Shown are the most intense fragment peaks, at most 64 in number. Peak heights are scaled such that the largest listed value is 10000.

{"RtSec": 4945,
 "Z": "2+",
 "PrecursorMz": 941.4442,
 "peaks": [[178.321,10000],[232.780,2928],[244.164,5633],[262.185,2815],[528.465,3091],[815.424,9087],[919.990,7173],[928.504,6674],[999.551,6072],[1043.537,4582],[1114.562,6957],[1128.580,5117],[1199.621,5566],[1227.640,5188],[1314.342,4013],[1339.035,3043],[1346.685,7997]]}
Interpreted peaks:
244.164: y2 +PK
815.424: y8
928.504: y9 +L
999.551: y10 +A
1128.580: y11 +E
1199.621: y12 +A
1346.685: y13 +F
Proposed peptide: GDEAYFAEALGDAVTQPK [fairly high, 90%]
Modified residues: none | Theoretical neutral mass: 1880.8792 Da | Precursor error: -2.9 ppm | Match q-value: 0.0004 | Precursor neutral mass: 1880.874 Da | Residues whose order the peaks leave open: G1-Y5, G11-Q16, P17-K18

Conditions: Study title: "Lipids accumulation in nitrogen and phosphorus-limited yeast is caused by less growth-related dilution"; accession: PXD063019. The study covers Yarrowia lipolytica and Rhodotorula toruloides. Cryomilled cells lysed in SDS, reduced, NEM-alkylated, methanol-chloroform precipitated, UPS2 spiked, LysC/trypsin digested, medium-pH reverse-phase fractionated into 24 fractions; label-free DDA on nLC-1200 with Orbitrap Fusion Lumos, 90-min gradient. Sample conditions: strain: IFO0880; material: cells; method: label-free data-dependent acquisition, Orbitrap Fusion Lumos. The digestion used trypsin. Ion dissociation was performed by HCD.